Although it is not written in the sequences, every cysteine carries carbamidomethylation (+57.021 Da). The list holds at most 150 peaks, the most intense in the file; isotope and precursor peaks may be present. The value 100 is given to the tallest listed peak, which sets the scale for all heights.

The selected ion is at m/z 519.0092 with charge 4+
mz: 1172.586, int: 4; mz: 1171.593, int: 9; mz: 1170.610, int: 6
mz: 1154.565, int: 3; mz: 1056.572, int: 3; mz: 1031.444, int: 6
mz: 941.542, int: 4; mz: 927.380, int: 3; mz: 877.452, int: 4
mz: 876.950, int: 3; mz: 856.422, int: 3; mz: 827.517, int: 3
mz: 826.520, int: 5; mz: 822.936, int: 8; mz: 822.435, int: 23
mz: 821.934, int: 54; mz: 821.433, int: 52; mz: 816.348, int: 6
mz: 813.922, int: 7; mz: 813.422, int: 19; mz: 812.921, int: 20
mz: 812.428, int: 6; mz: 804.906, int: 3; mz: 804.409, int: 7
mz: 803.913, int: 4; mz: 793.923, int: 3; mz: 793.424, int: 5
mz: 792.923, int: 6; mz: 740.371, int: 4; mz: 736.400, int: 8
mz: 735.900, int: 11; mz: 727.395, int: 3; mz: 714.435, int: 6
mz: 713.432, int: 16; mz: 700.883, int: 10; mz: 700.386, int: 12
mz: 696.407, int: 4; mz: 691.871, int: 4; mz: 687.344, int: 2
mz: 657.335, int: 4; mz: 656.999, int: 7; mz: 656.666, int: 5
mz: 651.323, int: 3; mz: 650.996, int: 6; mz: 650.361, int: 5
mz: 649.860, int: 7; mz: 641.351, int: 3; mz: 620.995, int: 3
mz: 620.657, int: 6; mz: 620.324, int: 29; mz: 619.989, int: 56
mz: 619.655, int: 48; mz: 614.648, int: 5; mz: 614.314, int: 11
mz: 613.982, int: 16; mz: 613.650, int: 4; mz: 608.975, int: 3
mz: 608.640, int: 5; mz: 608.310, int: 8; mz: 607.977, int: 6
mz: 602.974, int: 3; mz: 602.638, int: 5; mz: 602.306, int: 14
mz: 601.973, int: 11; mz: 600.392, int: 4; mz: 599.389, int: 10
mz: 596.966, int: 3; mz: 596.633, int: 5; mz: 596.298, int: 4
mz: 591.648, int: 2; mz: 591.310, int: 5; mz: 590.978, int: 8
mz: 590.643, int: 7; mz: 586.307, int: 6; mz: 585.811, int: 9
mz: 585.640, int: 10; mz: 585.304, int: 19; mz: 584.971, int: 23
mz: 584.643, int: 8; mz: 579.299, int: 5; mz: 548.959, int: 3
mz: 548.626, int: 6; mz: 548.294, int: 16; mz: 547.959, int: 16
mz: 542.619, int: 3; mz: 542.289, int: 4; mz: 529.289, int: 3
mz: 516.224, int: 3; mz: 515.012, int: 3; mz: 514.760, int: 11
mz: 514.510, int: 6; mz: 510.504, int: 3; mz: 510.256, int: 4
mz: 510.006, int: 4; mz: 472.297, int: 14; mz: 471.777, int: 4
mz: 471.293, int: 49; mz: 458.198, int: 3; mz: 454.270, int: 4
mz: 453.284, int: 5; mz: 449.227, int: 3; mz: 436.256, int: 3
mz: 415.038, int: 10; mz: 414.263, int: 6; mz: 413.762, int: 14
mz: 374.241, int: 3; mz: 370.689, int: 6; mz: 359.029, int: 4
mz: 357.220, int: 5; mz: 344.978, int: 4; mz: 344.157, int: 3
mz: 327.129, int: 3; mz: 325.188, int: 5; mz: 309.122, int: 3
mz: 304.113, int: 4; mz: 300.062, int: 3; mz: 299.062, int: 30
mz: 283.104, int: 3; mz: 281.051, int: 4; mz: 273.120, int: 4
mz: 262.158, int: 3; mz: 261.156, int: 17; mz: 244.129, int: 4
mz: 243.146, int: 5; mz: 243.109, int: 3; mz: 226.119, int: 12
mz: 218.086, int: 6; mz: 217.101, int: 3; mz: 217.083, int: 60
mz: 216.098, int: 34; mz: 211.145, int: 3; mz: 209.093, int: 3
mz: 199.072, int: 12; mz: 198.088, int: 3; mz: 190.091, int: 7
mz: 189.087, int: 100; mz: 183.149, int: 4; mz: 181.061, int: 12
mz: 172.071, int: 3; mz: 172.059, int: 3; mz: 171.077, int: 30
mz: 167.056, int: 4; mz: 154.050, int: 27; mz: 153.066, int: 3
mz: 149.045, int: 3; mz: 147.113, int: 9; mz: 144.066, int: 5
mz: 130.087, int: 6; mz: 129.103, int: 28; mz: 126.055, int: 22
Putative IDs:
#1 SESQGNATKNDDLNKPINK - 0.99
Theoretical neutral mass: 2072.0134 Da; Precursor error: -2.8 ppm; Cleavages seen: 17 of 18; Protein: Sister chromatid cohesion protein PDS5 homolog A (PDS5A, Q29RF7); Protein positions: 1276-1294; Protein's organism: Homo sapiens
Ions assigned: 129.103 y(1)-H2O | 130.087 y(1)-NH3 | 147.113 y(1) | 172.071 internal GN | 183.149 internal PI-CO | 189.087 a(2) | 190.091 a(2) isotope | 198.088 internal SQ-H2O | 199.072 b(2)-H2O | 211.145 internal PI | 216.098 internal SQ | 217.083 b(2) | 217.101 internal SQ isotope | 218.086 b(2) isotope | 243.109 internal GNA | 243.146 y(2)-H2O | 244.129 y(2)-NH3 | 261.156 y(2) | 262.158 y(2) isotope | 273.120 internal SQG | 304.113 b(3) | 325.188 internal PIN | 344.157 internal GNAT | 357.220 y(6)^2+ | 374.241 y(3) | 413.762 y(7)^2+ | 414.263 y(7)^2+ isotope | 453.284 y(4)-H2O | 454.270 y(4)-NH3 | 471.293 y(4) | 472.297 y(4) isotope | 514.510 precursor-H2O^4+ | 514.760 precursor-NH3^4+ | 515.012 precursor-NH3^4+ isotope | 547.959 y(15)^3+ | 548.294 y(15)^3+ isotope | 548.626 y(15)^3+ 2nd isotope | 548.959 y(15)^3+ 3rd isotope | 590.643 y(16)^3+ | 590.978 y(16)^3+ isotope | 591.310 y(16)^3+ 2nd isotope | 591.648 y(16)^3+ 3rd isotope | 599.389 y(5) | 600.392 y(5) isotope | 619.655 y(17)^3+ | 619.989 y(17)^3+ isotope | 620.324 y(17)^3+ 2nd isotope | 620.657 y(17)^3+ 3rd isotope | 641.351 y(11)-NH3^2+ | 649.860 y(11)^2+ | 650.361 y(11)^2+ isotope | 691.871 y(12)-NH3^2+ | 696.407 y(6)-NH3 | 700.386 y(12)^2+ | 700.883 y(12)^2+ isotope | 713.432 y(6) | 714.435 y(6) isotope | 735.900 y(13)^2+ | 736.400 y(13)^2+ isotope | 792.923 y(14)^2+ | 793.424 y(14)^2+ isotope | 793.923 y(14)^2+ 2nd isotope | 812.428 y(15)-H2O^2+ | 812.921 y(15)-NH3^2+ | 813.422 y(15)-NH3^2+ isotope | 813.922 y(15)-NH3^2+ 2nd isotope | 821.433 y(15)^2+ | 821.934 y(15)^2+ isotope | 822.435 y(15)^2+ 2nd isotope | 822.936 y(15)^2+ 3rd isotope | 826.520 y(7) | 827.517 y(7) isotope | 876.950 y(16)-NH3^2+ | 877.452 y(16)-NH3^2+ isotope | 941.542 y(8) | 1056.572 y(9) | 1170.610 y(10)

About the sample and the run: The sample material stems from Homo sapiens. The digestion used trypsin. For these spectra the fragmentation method was HCD.